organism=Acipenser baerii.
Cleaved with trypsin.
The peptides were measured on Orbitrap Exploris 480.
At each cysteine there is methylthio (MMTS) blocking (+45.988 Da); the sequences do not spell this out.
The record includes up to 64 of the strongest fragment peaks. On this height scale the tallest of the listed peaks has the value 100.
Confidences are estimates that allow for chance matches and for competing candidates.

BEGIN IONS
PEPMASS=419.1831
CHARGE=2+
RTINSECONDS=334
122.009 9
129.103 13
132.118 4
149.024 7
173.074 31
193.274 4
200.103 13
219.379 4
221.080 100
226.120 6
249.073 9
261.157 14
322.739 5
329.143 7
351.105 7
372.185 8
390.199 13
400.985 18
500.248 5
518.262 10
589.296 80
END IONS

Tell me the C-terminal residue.
K (lysine).

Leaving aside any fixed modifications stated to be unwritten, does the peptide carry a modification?
None to report.

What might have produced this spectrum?
  CVAQENK | 0.98

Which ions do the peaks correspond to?
a1: 122.009
y1-H2O: 129.103
int. AQ: 200.103
a2: 221.080
b2: 249.073
y2: 261.157
y3-H2O: 372.185
y3: 390.199
y4-H2O: 500.248
y4: 518.262
y5: 589.296

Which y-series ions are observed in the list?
y2, y3, y4 and y5.

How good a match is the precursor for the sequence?
Error in ppm: -0.5 (calculated m/z 419.1833).

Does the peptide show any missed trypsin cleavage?
None were missed.

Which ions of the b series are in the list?
b2.